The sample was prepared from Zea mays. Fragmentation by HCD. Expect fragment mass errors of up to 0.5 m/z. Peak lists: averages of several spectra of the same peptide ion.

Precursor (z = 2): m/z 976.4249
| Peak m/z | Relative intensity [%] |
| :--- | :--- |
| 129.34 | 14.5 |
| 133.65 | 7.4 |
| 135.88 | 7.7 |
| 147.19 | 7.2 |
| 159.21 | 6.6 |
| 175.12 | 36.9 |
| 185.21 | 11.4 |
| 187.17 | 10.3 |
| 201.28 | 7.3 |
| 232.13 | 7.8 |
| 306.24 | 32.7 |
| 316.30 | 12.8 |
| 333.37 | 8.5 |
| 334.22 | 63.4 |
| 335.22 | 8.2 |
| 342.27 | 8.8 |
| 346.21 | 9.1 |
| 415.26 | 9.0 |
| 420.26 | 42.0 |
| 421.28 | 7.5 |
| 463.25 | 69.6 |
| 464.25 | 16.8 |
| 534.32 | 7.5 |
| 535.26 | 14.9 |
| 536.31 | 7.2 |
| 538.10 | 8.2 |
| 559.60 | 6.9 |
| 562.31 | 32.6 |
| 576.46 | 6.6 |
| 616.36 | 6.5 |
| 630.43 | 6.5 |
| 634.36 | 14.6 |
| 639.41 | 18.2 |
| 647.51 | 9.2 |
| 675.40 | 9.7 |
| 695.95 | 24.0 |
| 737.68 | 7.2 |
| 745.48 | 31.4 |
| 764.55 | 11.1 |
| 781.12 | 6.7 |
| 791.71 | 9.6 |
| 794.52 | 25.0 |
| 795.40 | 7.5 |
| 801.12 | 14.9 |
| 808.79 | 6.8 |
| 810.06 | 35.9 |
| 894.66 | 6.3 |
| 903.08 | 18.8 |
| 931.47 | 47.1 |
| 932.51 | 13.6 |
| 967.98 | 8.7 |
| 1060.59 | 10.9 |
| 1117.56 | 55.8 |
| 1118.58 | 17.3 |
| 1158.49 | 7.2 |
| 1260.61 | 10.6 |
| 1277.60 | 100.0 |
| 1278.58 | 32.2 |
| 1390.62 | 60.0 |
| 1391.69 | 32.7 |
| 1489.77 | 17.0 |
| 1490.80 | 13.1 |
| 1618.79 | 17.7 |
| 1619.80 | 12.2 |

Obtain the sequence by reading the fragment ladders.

Precursor record: m/z 976.4249 | charge 2+ | neutral mass 1950.835 Da.

Take water plus a proton (19.018) as the start and read the y series from the C-terminus:
y1 175.12: +156.10 = R
y2 232.13: +57.01 = G
y3 333.37: +101.24 = T
y4 420.26: +86.89 = S
y5 535.26: +115.00 = D
y6 634.36: +99.10 = V
y? 794.52: +160.16 = possibly C + G
y? 931.47: +136.95 = H
y? 1060.59: +129.12 = E
y? 1117.56: +56.97 = G
y? 1277.60: +160.04 = possibly C + G
y? 1390.62: +113.02 = L/I
y? 1489.77: +99.15 = V
y? 1618.79: +129.02 = E
Gap from the last y ion to MH+: 333.05 = possibly F + W, or M(+15.99) + W

We read the b series from the N-terminus, starting from a proton (1.007):
b2 334.22: +333.21 = possibly F + W, or M(+15.99) + W
b3 463.25: +129.03 = E
b4 562.31: +99.06 = V
b5 675.40: +113.09 = L/I
b? 1158.49: +483.09 = a gap that this step does not resolve

Together the steps give [gap 333.21]EVL[gap 160.04]GEH[gap 160.16]VDSTGR, with each open stretch written as its mass. L = Leu or Ile.

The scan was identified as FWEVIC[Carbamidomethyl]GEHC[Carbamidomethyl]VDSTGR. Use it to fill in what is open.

333.21 Da is FW, whose residues add up to 333.148.
160.04 Da is C[Carbamidomethyl], whose residues add up to 160.031.
160.16 Da is C[Carbamidomethyl], whose residues add up to 160.031.
The peptide's calculated mass is 1950.835 Da.

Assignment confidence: firm, 99%
Peak annotations:
| m/z | ion |
|---|---|
| 159.21 | W immonium |
| 175.12 | y1 |
| 232.13 | y2 |
| 306.24 | a2 |
| 316.30 | b2-H2O or y3-NH3 |
| 333.37 | y3 |
| 334.22 | b2 |
| 420.26 | y4 |
| 421.28 | y4 13C |
| 463.25 | b3 |
| 464.25 | b3 13C |
| 534.32 | a4 |
| 535.26 | y5 |
| 536.31 | y5 13C |
| 559.60 | y10++ |
| 562.31 | b4 |
| 616.36 | y6-H2O |
| 630.43 | y11-H2O++ |
| 634.36 | y6 |
| 639.41 | y11++ |
| 647.51 | a5 |
| 675.40 | b5 |
| 695.95 | y12++ |
| 745.48 | y13++ |
| 794.52 | y7 |
| 795.40 | y7 13C |
| 801.12 | y14-H2O++ |
| 810.06 | y14++ |
| 903.08 | y15++ |
| 931.47 | y8 |
| 932.51 | y8 13C |
| 1060.59 | y9 |
| 1117.56 | y10 |
| 1118.58 | y10 13C |
| 1158.49 | b9 |
| 1260.61 | y11-NH3 |
| 1277.60 | y11 |
| 1278.58 | y11 13C |
| 1390.62 | y12 |
| 1391.69 | y12 13C |
| 1489.77 | y13 |
| 1490.80 | y13 13C |
| 1618.79 | y14 |